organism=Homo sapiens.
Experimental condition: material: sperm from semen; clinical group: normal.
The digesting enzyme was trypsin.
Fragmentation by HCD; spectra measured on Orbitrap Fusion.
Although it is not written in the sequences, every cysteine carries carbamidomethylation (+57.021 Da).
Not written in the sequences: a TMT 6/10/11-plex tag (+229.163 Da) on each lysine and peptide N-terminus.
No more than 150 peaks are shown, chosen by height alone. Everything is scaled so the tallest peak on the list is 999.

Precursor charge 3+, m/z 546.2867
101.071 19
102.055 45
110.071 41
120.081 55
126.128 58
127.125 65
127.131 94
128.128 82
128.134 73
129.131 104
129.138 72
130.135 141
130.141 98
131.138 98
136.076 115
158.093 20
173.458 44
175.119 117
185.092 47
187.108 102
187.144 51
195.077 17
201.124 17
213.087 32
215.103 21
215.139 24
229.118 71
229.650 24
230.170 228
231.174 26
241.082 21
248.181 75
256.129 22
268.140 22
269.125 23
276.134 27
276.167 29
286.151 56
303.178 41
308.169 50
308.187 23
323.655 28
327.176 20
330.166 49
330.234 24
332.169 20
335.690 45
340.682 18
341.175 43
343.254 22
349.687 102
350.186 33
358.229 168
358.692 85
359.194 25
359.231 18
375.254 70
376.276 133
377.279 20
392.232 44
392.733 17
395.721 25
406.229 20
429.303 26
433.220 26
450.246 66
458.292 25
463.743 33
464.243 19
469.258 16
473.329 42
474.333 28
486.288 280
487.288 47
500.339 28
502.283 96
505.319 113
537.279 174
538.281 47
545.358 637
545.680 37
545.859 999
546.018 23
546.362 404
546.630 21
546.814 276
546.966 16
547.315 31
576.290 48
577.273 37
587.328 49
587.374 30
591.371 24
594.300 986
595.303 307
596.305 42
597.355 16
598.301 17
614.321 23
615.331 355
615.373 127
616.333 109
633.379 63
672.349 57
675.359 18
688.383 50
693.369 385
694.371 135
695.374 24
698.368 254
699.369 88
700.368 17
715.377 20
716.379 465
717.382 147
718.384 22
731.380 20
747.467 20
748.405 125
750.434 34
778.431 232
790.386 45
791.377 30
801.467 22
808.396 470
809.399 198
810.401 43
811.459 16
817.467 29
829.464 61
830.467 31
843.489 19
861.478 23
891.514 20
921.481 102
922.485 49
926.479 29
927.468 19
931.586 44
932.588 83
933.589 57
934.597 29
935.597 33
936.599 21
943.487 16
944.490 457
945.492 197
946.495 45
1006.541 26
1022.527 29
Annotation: 175.12: y1 +R, 303.18: y2 +Q, 450.25: y3 +F, 537.28: y4 +S, 594.30: y5 +G, 693.37: y6 +V, 808.40: y7 +D, 921.48: y8 +L, 1022.53: y9 +T, 576.29: y10++ +E, 358.23: b1 +Q, 486.29: b2 +Q, 615.33: b3 +E, 716.38: b4 +T, 829.46: b5 +L, 944.49: b6 +D, 158.09: y1-NH3, 286.15: y2-NH3, 433.22: y3-NH3, 577.27: y5-NH3, 675.36: y6-H2O, 790.39: y7-H2O, 469.26: b2-NH3, 598.30: b3-NH3, 698.37: b4-H2O, 811.46: b5-H2O, 926.48: b6-H2O, 927.47: b6-NH3, 330.23: a1, 458.29: a2, 688.38: a4, 801.47: a5, 187.11: internal DV-CO, 187.14: internal TL-CO, 201.12: internal LD-CO, 215.10: internal DV, 215.14: internal TL, 229.12: internal LD, 276.13: internal FQ, 330.17: internal TLD, 101.07: immonium Q, 102.06: immonium E, 120.08: immonium F, 230.17: intact tag, 126.13: tag reporter, 127.13: tag reporter, 127.13: tag reporter, 128.13: tag reporter, 128.13: tag reporter, 129.13: tag reporter, 129.14: tag reporter, 130.14: tag reporter, 130.14: tag reporter, 131.14: tag reporter, 231.17: intact tag isotope, 359.23: b1 isotope, 487.29: b2 isotope, 538.28: y4 isotope, 595.30: y5 isotope, 596.31: y5 2nd isotope, 616.33: b3 isotope, 694.37: y6 isotope, 695.37: y6 2nd isotope, 699.37: b4-H2O isotope, 700.37: b4-H2O 2nd isotope, 717.38: b4 isotope, 718.38: b4 2nd isotope, 809.40: y7 isotope, 810.40: y7 2nd isotope, 830.47: b5 isotope, 922.49: y8 isotope, 945.49: b6 isotope, 946.50: b6 2nd isotope
Best match: QQETLDVGSFQR
Certainty: confident
Could also be: none
Formula: C67[13C]4H114N19[15N]O24
Calculated mass: 1635.8419 Da
Precursor error: -2.2 ppm
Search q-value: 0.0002
Protein: Ciliary microtubule inner protein 2A (CIMIP2A, Q6J272)
Position in protein: 190-201
Organism: Homo sapiens
Observed mass: 1635.838 Da
Residues whose order the peaks leave open: none